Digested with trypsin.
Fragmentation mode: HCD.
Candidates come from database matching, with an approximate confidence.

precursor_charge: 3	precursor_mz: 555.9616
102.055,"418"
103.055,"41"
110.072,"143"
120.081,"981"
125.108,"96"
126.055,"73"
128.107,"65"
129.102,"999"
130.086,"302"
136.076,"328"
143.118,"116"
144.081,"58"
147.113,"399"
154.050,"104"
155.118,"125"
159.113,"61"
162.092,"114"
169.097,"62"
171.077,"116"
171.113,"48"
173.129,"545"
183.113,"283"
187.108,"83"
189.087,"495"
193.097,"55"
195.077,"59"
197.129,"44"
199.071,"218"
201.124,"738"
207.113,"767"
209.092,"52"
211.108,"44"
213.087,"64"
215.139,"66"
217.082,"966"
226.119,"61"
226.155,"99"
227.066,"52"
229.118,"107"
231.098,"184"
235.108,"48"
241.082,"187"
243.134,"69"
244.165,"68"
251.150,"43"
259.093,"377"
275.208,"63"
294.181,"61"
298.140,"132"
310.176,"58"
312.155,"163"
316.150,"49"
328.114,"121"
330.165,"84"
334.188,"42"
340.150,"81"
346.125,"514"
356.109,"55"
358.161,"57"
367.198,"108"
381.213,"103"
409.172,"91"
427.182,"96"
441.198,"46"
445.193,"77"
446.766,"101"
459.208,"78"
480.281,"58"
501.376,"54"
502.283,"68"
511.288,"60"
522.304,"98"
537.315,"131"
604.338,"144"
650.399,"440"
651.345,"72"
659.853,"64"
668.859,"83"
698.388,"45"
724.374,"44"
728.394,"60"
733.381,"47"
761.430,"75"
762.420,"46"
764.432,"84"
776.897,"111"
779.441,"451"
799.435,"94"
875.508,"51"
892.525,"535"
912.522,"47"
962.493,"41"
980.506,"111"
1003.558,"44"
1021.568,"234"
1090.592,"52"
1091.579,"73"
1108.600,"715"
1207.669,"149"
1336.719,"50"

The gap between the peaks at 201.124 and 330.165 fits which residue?
Delta = 129.041; match: glutamate (E) (residue mass 129.043).

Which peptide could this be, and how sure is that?
1) LSEEVSELELRSFK [99%]

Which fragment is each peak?
Imm-E (102.055) | Imm-F (120.081) | y1-H2O (129.102) | y1-NH3 (130.086) | y1 (147.113) | internal VS-CO (159.113) | internal VS-H2O (169.097) | a2 (173.129) | b2-H2O (183.113) | internal VS (187.108) | internal SE-CO (189.087) | internal SE-H2O (199.071) | b2 (201.124) | internal SF-CO (207.113) | internal EV-H2O (211.108) | internal EL-CO (215.139) | internal SE (217.082) | internal EV (229.118) | internal EE-CO (231.098) | internal SF (235.108) | internal EE-H2O (241.082) | internal EL (243.134) | internal EE (259.093) | y2 (294.181) | internal EVS-H2O (298.140) | b3-H2O (312.155) | internal EVS (316.150) | internal SEE-H2O (328.114) | b3 (330.165) | internal EEV-H2O (340.150) | internal SEE (346.125) | internal EEV (358.161) | y3 (381.213) | b4-H2O (441.198) | internal SEEV (445.193) | y7(2+) (446.766) | b4 (459.208) | y8-H2O(2+) (502.283) | y8(2+) (511.288) | y4 (537.315) | y10(2+) (604.338) | y5 (650.399) | y11-H2O(2+) (659.853) | y11(2+) (668.859) | y12-H2O(2+) (724.374) | y12(2+) (733.381) | y6-H2O (761.430) | y6-NH3 (762.420) | y13(2+) (776.897) | y6 (779.441) | y7 (892.525) | y8-H2O (1003.558) | y8 (1021.568) | y9-H2O (1090.592) | y9-NH3 (1091.579) | y9 (1108.600) | y10 (1207.669) | y11 (1336.719)

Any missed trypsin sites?
No cut occurred after R11, so the count is 1.